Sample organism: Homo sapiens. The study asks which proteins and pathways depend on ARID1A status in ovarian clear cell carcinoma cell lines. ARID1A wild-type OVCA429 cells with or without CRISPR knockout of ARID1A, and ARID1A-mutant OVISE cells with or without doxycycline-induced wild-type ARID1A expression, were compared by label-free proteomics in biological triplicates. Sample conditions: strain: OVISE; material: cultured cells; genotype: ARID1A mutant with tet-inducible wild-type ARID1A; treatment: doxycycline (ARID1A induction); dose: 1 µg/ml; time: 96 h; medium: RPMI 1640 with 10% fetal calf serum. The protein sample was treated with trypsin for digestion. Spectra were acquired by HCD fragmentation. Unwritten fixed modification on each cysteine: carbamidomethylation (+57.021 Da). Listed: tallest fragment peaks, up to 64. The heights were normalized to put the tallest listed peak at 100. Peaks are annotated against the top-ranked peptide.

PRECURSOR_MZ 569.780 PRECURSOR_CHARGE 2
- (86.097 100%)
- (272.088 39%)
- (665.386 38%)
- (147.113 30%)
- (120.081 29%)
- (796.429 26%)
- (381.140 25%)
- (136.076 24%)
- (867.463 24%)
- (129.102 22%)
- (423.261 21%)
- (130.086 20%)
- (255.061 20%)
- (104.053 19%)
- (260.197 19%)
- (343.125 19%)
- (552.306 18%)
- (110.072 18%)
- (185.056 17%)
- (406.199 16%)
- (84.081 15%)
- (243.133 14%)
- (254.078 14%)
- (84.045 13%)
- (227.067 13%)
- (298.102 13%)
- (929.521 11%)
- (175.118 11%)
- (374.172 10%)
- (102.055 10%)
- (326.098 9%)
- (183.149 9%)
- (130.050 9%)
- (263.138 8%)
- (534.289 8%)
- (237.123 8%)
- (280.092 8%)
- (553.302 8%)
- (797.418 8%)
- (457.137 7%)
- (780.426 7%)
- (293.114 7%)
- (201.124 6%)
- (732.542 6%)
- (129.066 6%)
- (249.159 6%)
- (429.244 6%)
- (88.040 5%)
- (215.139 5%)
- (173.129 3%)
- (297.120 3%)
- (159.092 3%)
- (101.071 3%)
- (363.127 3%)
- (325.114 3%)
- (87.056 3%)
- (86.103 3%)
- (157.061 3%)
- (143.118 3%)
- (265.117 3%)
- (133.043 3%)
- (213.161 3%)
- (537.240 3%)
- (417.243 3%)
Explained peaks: 147.11: y1 +K, 260.20: y2 +L, 423.26: y3 +Y, 552.31: y4 +E, 665.39: y5 +L, 796.43: y6 +M, 867.46: y7 +A, 272.09: b2 +(ac)-DN, 343.13: b3 +A, 129.10: y1-H2O, 130.09: y1-NH3, 534.29: y4-H2O, 254.08: b2-H2O, 255.06: b2-NH3, 325.11: b3-H2O, 326.10: b3-NH3, 457.14: b4-NH3, 130.05: a1, 215.14: internal-LE-CO, 243.13: internal-LE, 265.12: internal-EY-CO, 293.11: internal-EY, 374.17: internal-MLE, 406.20: internal-LEY, 537.24: internal-MLEY, 84.05: imm. E-H2O, 84.08: imm. K-NH3, 86.10: imm. L/I, 87.06: imm. N, 88.04: imm. D, 102.06: imm. E, 104.05: imm. M, 136.08: imm. Y
Proposed sequence: (ac)-DNAMLEYLK - 99%
Modified residues: acetylation on the N-terminus
Calculated mass: 1137.5376 Da
Intensity explained: 70%
Bonds covered: 7 of 8
Source protein: Ezrin (EZR, P15311)
Organism: Homo sapiens